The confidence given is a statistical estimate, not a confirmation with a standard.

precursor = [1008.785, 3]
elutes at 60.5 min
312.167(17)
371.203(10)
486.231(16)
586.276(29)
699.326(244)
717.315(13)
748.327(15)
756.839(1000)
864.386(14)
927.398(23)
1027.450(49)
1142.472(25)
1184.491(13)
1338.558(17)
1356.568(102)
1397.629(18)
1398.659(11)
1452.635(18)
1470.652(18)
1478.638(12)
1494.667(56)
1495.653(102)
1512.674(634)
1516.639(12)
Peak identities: y(13) (1470.652) | y(12)-NH3 (1356.568) | y(13)-H2O (1452.635) | b(18)-H2O^2+ (1142.472) | parent^2+ (1512.674)
Peptide matches:
1. SC[Carbamidomethyl]YRPRTSILC[Carbamidomethyl]C[Carbamidomethyl]PC[Carbamidomethyl]QTTC[Carbamidomethyl]SGSLGFR	20%
2. EEEM[Oxidation]ADTSYGTVKAENIIMM[Oxidation]ETAQTSL	10%
3. EEEM[Oxidation]ADTSYGTVKAENIIM[Oxidation]METAQTSL	10%

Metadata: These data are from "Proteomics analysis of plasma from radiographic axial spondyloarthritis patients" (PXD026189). The sample under study is from Homo sapiens. Experimental condition: material: depleted plasma; time: baseline; treatment: none (pre-treatment); clinical group: axial spondyloarthritis, non-responder. Proteins were digested with trypsin. The instrument was Q Exactive HF.